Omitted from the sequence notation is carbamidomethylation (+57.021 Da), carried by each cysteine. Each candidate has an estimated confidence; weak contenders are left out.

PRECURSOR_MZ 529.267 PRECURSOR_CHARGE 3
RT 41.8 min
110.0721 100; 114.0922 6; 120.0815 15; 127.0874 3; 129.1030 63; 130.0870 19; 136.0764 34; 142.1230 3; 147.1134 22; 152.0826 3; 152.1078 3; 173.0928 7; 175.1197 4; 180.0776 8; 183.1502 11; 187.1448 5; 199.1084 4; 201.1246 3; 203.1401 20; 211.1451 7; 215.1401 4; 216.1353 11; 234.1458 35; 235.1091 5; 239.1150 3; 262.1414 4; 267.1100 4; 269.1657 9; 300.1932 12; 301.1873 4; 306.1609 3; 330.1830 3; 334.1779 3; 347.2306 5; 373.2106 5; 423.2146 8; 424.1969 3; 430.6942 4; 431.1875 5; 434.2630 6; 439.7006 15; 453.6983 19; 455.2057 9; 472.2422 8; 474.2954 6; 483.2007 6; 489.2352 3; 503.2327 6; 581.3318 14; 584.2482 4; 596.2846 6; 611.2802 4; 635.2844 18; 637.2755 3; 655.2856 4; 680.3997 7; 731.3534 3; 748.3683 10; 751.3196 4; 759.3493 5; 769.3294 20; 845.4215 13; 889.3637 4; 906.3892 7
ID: [Gln->pyro-Glu]-QAYHTANHVFSLSK (99%)
Formula: C72H104N20O21 | Calculated mass: 1584.7685 Da | Explained intensity: 66% | Cleavages seen: 10 of 13 | Source protein: Alpha-2-macroglobulin (A2M, F6QAD8) | Measured neutral mass: 1584.779 Da
Fragment assignments: 110.0721 Imm-H | 120.0815 Imm-F | 129.1030 y1-18 | 130.0870 y1-17 | 136.0764 Imm-Y | 147.1134 y1 | 173.0928 internal-TA | 201.1246 internal-SL | 216.1353 y2-18 | 234.1458 y2 | 235.1091 internal-AY | 239.1150 internal-HT | 334.1779 internal-VFS | 347.2306 y3 | 424.1969 internal-HTAN | 434.2630 y4 | 453.6983 b8^2 | 455.2057 a4 | 483.2007 b4 | 503.2327 b9^2 | 581.3318 y5 | 584.2482 b5 | 611.2802 b11-18^2 | 637.2755 b6-18 | 655.2856 b6 | 680.3997 y6 | 751.3196 b7-18 | 769.3294 b7 | 889.3637 b8-17 | 906.3892 b8

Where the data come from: The sample was sourced from Equus caballus. Digestion protease: trypsin. The data come from Q Exactive.